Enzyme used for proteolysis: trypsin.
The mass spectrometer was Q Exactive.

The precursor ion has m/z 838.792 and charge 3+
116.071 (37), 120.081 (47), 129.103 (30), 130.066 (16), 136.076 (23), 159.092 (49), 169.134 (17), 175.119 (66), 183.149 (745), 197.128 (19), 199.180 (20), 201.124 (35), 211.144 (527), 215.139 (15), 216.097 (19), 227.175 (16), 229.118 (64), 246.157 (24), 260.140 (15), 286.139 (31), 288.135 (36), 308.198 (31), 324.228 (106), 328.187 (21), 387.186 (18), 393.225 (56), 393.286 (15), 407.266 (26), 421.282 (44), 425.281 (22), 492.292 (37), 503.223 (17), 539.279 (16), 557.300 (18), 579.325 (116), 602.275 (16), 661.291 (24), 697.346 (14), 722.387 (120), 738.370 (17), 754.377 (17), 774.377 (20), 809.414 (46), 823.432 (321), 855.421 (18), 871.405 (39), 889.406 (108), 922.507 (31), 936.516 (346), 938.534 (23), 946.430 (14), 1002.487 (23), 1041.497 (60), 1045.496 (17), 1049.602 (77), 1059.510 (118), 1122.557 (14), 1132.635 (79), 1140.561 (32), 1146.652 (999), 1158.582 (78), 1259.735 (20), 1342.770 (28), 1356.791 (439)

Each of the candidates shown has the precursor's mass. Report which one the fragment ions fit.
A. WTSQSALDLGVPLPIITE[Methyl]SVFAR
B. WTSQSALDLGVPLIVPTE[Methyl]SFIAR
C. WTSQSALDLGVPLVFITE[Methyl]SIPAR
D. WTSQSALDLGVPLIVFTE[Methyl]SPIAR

A fits best.

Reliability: 90%
Ions assigned: {"175.119": "y1 +R", "246.157": "y2 +A", "393.225": "y3 +F", "492.292": "y4 +V", "579.325": "y5 +S", "722.387": "y6 +E[Methyl]", "823.432": "y7 +T", "936.516": "y8 +I", "1049.602": "y9 +I", "1146.652": "y10 +P", "1259.735": "y11 +L", "1356.791": "y12 +P", "288.135": "b2 +WT", "503.223": "b4 +SQ", "661.291": "b6 +SA", "774.377": "b7 +L", "889.406": "b8 +D", "1002.487": "b9 +L", "1059.510": "b10 +G", "1158.582": "b11 +V", "1041.497": "b10-H2O", "1140.561": "b11-H2O", "260.140": "a2", "169.134": "int. VP-CO", "183.149": "int. PL-CO", "197.128": "int. VP", "199.180": "int. II-CO", "201.124": "int. LD-CO", "211.144": "int. PL", "215.139": "int. IT", "216.097": "int. SQ", "227.175": "int. II", "229.118": "int. LD", "286.139": "int. DLG", "308.198": "int. PLP", "324.228": "int. LPI", "387.186": "int. SALD", "407.266": "int. VPLP", "421.282": "int. PLPI", "120.081": "immonium F", "159.092": "immonium W"}